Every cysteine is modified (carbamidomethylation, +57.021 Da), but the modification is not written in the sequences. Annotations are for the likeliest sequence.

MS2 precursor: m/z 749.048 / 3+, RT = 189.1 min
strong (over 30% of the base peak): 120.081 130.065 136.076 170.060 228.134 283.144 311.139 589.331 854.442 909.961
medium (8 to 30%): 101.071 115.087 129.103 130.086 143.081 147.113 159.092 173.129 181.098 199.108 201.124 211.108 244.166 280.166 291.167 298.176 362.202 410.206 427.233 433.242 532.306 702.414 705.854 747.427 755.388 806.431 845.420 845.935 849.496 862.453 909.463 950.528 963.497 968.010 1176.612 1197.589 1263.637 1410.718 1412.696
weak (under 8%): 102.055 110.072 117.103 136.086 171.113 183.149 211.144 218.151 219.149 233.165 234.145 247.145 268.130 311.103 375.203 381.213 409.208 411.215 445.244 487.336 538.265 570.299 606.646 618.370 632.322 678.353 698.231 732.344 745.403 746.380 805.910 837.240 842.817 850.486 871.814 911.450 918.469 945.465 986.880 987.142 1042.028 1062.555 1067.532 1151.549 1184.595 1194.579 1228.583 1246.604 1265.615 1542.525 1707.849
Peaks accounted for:
147.11 → y1
218.15 → y2
487.34 → y4
618.37 → y5
747.43 → y6
862.45 → y7
963.50 → y8
1062.56 → y9
1176.61 → y10
1263.64 → y11
632.32 → y11 2+
1410.72 → y12
705.85 → y12 2+
755.39 → y13 2+
805.91 → y14 2+
1707.85 → y15
854.44 → y15 2+
918.47 → y16 2+
968.01 → y17 2+
311.14 → b2
410.21 → b3
538.27 → b4
129.10 → y1-H2O
130.09 → y1-NH3
201.12 → y2-NH3
845.42 → y7-NH3
945.47 → y8-H2O
1246.60 → y11-NH3
746.38 → y13-H2O 2+
845.94 → y15-NH3 2+
909.46 → y16-H2O 2+
909.96 → y16-NH3 2+
1265.62 → b11-NH3
283.14 → a2
171.11 → internal PT-CO
181.10 → internal PT-H2O
199.11 → internal PT
219.15 → internal FV-CO
228.13 → internal VQ
247.15 → internal FV
280.17 → internal PTV-H2O
298.18 → internal PTV
375.20 → internal FVQ
445.24 → internal PTVF
101.07 → imm Q
102.06 → imm E
120.08 → imm F
136.08 → imm Y
Putative peptide: YFVQPTVFSNVTDEMRIAK [confident]
Modifications: none
Calculated monoisotopic mass: 2244.1249 Da
Share of listed intensity explained: 61%
Bonds covered: 16 of 18
Measured neutral mass: 2244.122 Da
Stretches of unproven order: Y1-F2, R16-I17

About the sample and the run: This sample is of Homo sapiens origin. Ion dissociation was performed by HCD.